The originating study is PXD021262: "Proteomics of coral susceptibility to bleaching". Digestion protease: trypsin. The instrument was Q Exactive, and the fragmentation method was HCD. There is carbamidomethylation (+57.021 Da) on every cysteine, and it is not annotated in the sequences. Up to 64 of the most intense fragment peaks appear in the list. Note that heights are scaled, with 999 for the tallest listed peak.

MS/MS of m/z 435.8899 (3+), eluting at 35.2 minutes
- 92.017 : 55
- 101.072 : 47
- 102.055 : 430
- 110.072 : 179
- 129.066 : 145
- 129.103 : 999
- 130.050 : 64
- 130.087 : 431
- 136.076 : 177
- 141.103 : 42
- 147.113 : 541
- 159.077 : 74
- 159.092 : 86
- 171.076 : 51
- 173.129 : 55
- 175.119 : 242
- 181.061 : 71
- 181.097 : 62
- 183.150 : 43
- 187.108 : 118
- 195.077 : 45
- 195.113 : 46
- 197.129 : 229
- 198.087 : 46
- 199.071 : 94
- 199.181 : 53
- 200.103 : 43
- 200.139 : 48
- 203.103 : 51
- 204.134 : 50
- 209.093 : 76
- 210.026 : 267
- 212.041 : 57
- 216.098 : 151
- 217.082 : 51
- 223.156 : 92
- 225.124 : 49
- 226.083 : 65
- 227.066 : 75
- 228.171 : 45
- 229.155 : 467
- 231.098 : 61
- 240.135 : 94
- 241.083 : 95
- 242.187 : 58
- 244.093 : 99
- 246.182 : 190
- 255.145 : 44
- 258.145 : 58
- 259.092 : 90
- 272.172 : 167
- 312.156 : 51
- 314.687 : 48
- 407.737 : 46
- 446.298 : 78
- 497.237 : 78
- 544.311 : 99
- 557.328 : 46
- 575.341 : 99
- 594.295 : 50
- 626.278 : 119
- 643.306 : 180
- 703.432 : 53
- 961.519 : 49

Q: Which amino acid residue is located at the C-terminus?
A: Lysine, K.

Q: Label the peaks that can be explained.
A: Imm-E (102.055), y1-18 (129.103), y1-17 (130.087), y1 (147.113), b2-18 (198.087), b2-17 (199.071), b2 (216.098), y2-18 (228.171), y2-17 (229.155), y2 (246.182), y7-18(2+) (407.737), y4 (446.298), y5-18 (557.328), y5 (575.341), y10-17(2+) (594.295), y6 (703.432), y8 (961.519)

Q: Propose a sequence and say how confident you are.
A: TNEEEKESIVK [0.99]